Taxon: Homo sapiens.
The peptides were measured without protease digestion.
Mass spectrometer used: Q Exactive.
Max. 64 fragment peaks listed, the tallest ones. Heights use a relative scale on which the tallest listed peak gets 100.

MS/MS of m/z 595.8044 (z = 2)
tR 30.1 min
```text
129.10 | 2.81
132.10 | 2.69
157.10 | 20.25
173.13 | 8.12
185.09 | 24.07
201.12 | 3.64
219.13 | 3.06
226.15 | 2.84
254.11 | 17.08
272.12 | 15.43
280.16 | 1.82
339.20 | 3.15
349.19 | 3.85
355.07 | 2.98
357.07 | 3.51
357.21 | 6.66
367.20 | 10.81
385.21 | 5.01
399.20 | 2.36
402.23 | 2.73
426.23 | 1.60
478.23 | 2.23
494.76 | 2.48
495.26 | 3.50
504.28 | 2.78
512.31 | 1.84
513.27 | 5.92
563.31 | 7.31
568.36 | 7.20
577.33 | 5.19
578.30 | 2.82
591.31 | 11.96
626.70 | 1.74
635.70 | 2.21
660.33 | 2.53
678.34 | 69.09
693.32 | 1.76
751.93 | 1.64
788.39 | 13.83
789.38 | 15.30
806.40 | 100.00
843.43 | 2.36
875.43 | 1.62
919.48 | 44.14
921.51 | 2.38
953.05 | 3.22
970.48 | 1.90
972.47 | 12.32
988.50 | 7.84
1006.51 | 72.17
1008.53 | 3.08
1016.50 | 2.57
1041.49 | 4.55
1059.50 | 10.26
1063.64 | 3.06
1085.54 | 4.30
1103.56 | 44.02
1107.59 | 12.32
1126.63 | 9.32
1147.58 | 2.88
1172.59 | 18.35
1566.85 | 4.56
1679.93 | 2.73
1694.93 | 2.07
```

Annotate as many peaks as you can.
m/z 132.10: y1 +L
m/z 219.13: y2 +S
m/z 504.28: y4 +RE
m/z 591.31: y5 +S
m/z 678.34: y6 +S
m/z 806.40: y7 +Q
m/z 919.48: y8 +L
m/z 1006.51: y9 +S
m/z 1103.56: y10 +P
m/z 185.09: b2 +SP
m/z 272.12: b3 +S
m/z 385.21: b4 +L
m/z 513.27: b5 +Q
m/z 843.43: b8 +SSR
m/z 972.47: b9 +E
m/z 1059.50: b10 +S
m/z 201.12: y2-H2O
m/z 660.33: y6-H2O
m/z 788.39: y7-H2O
m/z 789.38: y7-NH3
m/z 988.50: y9-H2O
m/z 494.76: y9-H2O++
m/z 254.11: b3-H2O
m/z 367.20: b4-H2O
m/z 495.26: b5-H2O
m/z 1041.49: b10-H2O
m/z 157.10: a2
m/z 357.21: a4
m/z 426.23: int(PSLQ)

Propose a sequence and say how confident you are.
SPSLQSSRESL
Probability: 0.99